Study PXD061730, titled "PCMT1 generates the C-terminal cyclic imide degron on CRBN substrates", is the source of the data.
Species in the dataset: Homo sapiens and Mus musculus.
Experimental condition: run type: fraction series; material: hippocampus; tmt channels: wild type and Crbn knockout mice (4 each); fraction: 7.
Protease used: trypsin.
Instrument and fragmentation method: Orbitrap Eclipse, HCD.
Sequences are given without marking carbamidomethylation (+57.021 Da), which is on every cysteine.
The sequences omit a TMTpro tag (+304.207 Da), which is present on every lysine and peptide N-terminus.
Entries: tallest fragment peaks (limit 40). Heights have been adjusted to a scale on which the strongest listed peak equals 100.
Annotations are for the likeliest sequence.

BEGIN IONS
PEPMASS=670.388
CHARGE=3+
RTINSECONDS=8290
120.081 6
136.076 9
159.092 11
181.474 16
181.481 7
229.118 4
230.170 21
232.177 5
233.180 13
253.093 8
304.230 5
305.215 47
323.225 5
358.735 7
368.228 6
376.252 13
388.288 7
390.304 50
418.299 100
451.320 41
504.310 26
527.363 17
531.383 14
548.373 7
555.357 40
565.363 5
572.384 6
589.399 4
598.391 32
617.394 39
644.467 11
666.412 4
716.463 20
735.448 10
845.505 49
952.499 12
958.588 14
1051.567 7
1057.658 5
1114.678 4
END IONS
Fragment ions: y1 = 451.320; y2 = 598.391; y3 = 735.448; y3^2 = 368.228; y5 = 952.499; y6 = 1051.567; b1 = 376.252; b2 = 504.310; b3 = 617.394; b4 = 716.463; b5 = 845.505; b6 = 958.588; b7 = 1057.658; b8 = 1114.678; a3 = 589.399; internal VE = 229.118; imm. F = 120.081; intact tag = 305.215
Possible peptides:
1) AQLVEIVGCHFK - secure, 99%
Explained intensity: 48%; Backbone bonds with an ion: 11 of 11; From protein: Histone deacetylase complex subunit SAP30 (Sap30, O88574); Observed mass: 2008.142 Da; Order taken from the database: none